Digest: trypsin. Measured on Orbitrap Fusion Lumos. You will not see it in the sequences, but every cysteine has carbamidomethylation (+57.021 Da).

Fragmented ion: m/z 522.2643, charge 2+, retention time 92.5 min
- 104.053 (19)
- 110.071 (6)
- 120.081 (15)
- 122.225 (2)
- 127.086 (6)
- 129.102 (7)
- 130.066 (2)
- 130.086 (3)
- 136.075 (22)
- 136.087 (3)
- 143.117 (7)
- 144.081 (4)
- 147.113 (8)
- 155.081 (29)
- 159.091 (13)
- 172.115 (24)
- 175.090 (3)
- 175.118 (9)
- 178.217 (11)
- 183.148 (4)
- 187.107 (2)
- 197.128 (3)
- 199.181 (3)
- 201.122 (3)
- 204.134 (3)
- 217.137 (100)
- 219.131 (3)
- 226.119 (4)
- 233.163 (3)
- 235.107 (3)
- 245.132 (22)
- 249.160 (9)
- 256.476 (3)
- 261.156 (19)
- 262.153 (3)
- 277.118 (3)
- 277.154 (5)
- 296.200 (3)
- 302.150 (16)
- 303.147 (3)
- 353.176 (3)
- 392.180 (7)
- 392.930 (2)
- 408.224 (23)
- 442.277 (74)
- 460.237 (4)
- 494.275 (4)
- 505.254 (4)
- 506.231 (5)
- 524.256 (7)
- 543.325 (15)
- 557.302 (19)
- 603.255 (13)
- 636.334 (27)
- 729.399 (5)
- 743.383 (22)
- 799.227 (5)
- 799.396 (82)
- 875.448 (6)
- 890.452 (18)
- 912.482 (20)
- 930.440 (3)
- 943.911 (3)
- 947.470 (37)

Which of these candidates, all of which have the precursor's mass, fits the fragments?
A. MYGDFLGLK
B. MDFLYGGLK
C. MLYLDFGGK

Option C. b and y ions matched in the spectrum: 2 for A, 2 for B and 8 for C.

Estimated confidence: 0.99
Annotated peaks:
  104.053 imm M
  120.081 imm F
  129.102 y_1-H2O
  130.086 y_1-NH3
  136.075 imm Y
  147.113 y_1
  187.107 y_2-NH3
  204.134 y_2
  217.137 a_2
  245.132 b_2
  249.160 internal LY-CO
  261.156 y_3
  277.154 internal LY
  392.180 internal YLD
  408.224 y_4
  636.334 y_6
  799.396 y_7
  912.482 y_8